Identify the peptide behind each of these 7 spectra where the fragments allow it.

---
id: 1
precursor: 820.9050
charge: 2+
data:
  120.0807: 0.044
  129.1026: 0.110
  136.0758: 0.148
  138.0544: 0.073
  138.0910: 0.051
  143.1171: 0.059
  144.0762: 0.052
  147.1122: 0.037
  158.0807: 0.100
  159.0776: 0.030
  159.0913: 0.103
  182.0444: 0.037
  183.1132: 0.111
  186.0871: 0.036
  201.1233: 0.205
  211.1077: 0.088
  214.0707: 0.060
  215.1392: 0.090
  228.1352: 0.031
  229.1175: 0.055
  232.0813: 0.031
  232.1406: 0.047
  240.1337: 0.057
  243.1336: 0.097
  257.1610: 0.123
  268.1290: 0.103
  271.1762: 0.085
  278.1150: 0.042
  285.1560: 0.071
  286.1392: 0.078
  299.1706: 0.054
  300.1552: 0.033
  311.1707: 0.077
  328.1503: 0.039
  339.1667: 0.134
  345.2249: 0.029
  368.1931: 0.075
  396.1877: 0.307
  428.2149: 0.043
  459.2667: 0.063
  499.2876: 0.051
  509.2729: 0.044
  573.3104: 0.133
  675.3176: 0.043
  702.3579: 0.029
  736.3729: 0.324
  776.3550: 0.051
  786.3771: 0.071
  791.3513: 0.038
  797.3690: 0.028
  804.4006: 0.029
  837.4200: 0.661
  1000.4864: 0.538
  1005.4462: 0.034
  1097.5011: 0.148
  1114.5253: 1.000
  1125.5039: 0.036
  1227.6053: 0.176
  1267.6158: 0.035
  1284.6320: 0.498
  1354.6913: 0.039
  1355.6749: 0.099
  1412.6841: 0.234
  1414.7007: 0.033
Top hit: unidentified

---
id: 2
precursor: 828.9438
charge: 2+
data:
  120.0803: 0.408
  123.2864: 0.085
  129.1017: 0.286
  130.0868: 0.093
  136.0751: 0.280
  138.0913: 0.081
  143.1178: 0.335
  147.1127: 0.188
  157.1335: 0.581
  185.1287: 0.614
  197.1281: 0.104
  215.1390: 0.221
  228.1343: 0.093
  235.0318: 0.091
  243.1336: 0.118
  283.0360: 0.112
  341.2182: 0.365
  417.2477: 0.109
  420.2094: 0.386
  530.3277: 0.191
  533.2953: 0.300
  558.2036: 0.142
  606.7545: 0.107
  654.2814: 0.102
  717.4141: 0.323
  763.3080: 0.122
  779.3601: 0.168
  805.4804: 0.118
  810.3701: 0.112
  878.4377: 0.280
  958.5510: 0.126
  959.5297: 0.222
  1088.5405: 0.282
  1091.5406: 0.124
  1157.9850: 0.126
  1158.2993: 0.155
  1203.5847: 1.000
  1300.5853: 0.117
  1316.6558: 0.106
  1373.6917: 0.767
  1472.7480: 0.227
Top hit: AIVGIDENQALLTS(fo)GK
ID confidence: low, 60%
Other contenders: AIVGIDENQALLT(fo)SGK (very low, 25%)
The site of the modification is ambiguous.
Ion assignments (best match): y1-H2O (129.1017) | y1-NH3 (130.0868) | y1 (147.1127) | a2 (157.1335) | b2 (185.1287) | LT-H2O internal (197.1281) | LT internal (215.1390) | b4 (341.2182) | y4 (420.2094) | y5 (533.2953) | y7 (717.4141) | y11 (1203.5847) | y13 (1373.6917) | y14 (1472.7480)

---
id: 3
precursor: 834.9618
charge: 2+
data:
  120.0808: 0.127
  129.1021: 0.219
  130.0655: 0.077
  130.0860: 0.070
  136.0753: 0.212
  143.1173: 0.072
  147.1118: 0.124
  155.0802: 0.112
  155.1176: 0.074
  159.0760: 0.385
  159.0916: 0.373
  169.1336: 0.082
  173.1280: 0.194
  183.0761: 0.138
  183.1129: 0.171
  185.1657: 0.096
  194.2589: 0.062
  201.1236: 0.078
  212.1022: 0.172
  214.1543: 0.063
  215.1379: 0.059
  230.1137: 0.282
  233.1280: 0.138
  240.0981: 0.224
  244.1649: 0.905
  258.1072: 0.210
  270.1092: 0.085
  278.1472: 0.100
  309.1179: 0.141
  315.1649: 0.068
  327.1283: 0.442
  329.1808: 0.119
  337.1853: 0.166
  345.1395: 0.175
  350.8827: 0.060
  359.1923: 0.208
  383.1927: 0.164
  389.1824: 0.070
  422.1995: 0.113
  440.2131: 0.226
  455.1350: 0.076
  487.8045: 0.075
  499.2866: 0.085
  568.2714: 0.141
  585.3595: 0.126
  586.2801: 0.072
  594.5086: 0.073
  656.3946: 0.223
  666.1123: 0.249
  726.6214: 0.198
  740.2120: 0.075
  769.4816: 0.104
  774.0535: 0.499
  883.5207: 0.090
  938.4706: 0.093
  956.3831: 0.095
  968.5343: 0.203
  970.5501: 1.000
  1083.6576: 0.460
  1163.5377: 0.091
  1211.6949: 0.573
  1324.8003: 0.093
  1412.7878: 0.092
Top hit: E(cam)ASIQISNIALIDPK
ID confidence: low, 55%
Other contenders: (cam)-EASIQISNIALIDPK (very low, 15%); another sequence or form (very low, 30%)
The site of the modification is ambiguous.
Ion assignments (best match): y1-H2O (129.1021) | y1-NH3 (130.0860) | y1 (147.1118) | a1 (159.0760) | SI-CO internal (173.1280) | SI-H2O internal (183.1129) | SI internal (201.1236) | a2 (230.1137) | b2-H2O (240.0981) | y2 (244.1649) | b2 (258.1072) | ISN internal (315.1649) | b3-H2O (327.1283) | SIQ internal (329.1808) | b3 (345.1395) | y3 (359.1923) | b4-H2O (440.2131) | b5-H2O (568.2714) | y5 (585.3595) | b5 (586.2801) | y6 (656.3946) | y7 (769.4816) | y8 (883.5207) | y9 (970.5501) | y11 (1211.6949)

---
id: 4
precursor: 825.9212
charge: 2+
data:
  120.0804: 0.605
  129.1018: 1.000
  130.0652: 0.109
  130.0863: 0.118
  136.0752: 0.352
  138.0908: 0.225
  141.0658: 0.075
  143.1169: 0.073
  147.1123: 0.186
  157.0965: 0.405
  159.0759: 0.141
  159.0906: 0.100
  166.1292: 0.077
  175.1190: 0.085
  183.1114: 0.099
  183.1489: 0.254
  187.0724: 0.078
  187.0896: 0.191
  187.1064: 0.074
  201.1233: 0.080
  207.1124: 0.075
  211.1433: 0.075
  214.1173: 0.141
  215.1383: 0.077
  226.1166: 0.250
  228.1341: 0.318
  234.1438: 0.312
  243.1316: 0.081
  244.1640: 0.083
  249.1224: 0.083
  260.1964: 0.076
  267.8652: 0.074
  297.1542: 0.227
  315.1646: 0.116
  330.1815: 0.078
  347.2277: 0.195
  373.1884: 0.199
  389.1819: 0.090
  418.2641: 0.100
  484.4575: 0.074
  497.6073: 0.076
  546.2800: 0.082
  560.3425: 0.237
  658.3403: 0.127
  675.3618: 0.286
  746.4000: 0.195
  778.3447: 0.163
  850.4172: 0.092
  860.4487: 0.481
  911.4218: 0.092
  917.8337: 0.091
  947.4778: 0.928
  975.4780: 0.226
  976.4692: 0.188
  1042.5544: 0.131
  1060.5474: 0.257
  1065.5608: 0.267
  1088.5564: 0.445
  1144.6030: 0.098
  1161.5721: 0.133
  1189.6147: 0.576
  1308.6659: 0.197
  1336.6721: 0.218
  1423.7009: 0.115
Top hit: GVASFT(fo)LSNADAAALSK
ID confidence: low, 55%
Other contenders: GVASFTLS(fo)NADAAALSK (very low, 30%); another sequence or form (very low, 15%)
The site of the modification is ambiguous.
Ion assignments (best match): imm F (120.0804) | a2 (129.1018) | y1-NH3 (130.0863) | AS-H2O internal (141.0658) | y1 (147.1123) | b2 (157.0965) | AS internal (159.0759) | LS-H2O internal (183.1114) | AD internal (187.0724) | LS internal (201.1233) | AAA internal (214.1173) | T(fo)L-CO internal (215.1383) | b3 (228.1341) | y2 (234.1438) | T(fo)L internal (243.1316) | b4-H2O (297.1542) | b4 (315.1646) | y3 (347.2277) | y4 (418.2641) | y6 (560.3425) | y7-NH3 (658.3403) | y7 (675.3618) | y8 (746.4000) | y9 (860.4487) | y10 (947.4778) | b10 (976.4692) | y11-H2O (1042.5544) | y11 (1060.5474) | y12 (1189.6147) | y13 (1336.6721) | y14 (1423.7009)

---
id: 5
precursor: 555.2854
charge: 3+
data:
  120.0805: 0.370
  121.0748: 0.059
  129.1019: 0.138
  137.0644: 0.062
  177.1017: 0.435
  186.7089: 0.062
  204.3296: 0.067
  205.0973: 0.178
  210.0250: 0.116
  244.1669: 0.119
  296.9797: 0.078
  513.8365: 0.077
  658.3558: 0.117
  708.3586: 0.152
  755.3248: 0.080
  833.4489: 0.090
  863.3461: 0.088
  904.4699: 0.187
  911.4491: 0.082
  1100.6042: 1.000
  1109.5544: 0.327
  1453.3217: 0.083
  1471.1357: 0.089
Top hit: GFGSSQPVASNK(cam)TAAGK
ID confidence: very low, 35%
Other contenders: another sequence or form (medium, 65%)
Ion assignments: imm F (120.0805) | y1-H2O (129.1019) | a2 (177.1017) | b2 (205.0973) | y13^2 (658.3558) | y8 (833.4489) | y11 (1100.6042)

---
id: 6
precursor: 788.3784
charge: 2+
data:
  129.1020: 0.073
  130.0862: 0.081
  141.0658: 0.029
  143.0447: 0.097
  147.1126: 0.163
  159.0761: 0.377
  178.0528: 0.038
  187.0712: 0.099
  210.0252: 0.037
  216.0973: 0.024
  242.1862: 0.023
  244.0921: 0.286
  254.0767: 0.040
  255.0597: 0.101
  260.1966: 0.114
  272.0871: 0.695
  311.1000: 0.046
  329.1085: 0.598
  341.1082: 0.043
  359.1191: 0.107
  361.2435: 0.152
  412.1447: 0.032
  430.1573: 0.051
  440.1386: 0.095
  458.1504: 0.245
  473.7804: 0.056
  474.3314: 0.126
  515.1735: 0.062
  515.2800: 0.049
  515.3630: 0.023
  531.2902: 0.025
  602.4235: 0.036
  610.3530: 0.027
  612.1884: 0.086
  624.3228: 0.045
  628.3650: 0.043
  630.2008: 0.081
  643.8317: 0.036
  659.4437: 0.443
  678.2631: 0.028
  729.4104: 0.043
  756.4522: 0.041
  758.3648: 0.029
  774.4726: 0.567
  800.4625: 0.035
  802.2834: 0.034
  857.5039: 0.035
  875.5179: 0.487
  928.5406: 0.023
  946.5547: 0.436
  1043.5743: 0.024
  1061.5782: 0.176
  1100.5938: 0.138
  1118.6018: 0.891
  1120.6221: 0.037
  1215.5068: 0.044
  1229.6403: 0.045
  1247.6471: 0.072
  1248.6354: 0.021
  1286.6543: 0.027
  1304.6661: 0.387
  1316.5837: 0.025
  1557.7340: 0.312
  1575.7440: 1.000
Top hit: unknown

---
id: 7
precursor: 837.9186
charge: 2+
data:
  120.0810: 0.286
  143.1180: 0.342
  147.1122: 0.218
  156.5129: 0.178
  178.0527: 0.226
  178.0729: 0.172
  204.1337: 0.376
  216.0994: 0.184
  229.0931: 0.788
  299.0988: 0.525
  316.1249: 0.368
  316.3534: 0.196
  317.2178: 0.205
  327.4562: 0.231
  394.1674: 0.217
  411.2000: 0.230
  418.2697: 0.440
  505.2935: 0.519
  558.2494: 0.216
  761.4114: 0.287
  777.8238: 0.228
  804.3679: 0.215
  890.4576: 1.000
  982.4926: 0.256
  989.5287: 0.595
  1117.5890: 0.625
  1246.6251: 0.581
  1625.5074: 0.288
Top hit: (cam)-NGSIEQVEQQSTLGK
ID confidence: medium, 65%
Other contenders: another sequence or form (very low, 35%)
Ion assignments: y1 (147.1122) | y2 (204.1337) | QS internal (216.0994) | b2 (229.0931) | b3-NH3 (299.0988) | b3 (316.1249) | y3 (317.2178) | b4-H2O (411.2000) | y4 (418.2697) | y5 (505.2935) | b5 (558.2494) | y7 (761.4114) | y8 (890.4576) | y9 (989.5287) | y10 (1117.5890) | y11 (1246.6251)

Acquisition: The analysed material came from Flavobacterium johnsoniae. Proteins were digested with trypsin. The mass spectrometer was Q Exactive Plus. Fragment m/z values are singly charged equivalents where a charge could be assigned, and as recorded otherwise.